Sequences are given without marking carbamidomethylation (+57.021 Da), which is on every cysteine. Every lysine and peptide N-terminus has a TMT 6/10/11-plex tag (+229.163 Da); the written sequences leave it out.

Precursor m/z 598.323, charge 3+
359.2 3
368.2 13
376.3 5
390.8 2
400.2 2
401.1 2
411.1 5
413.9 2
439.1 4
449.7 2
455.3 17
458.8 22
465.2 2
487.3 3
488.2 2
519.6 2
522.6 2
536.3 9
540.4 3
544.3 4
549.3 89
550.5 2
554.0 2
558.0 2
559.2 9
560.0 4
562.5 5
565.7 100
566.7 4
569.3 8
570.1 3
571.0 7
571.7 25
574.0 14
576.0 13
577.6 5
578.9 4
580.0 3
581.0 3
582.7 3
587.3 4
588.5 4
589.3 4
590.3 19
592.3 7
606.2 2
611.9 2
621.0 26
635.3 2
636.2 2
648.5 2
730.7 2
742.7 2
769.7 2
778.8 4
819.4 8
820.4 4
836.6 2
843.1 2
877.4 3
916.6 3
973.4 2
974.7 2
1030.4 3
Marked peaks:
- y1, 376.3
- y5, 819.4
- y6, 916.6
- y6^2+, 458.8
- b6, 877.4
- b2-H3PO4, 455.3
- y2 or b8^2+, 536.3
- parent-H3PO4^3+, 565.7
Likeliest peptide: RS[+79.9663]PLGGPPSVCK (99%)
Elemental formula: C69[13C]8H132N19[15N]2O23PS
Calculated mass: 1791.9472 Da
Intensity explained: 32%
Organism: Mus musculus
Measured neutral mass: 1791.947 Da

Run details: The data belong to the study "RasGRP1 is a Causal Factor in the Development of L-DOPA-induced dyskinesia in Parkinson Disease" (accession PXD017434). Derived from Mus musculus. Experimental condition: material: striatum; treatment: L-DOPA; extract: phosphopeptide enrichment (Fe-NTA). Enzyme: trypsin. Spectra from Orbitrap Fusion, fragmentation method CID. Fragment tolerance: 0.5 m/z.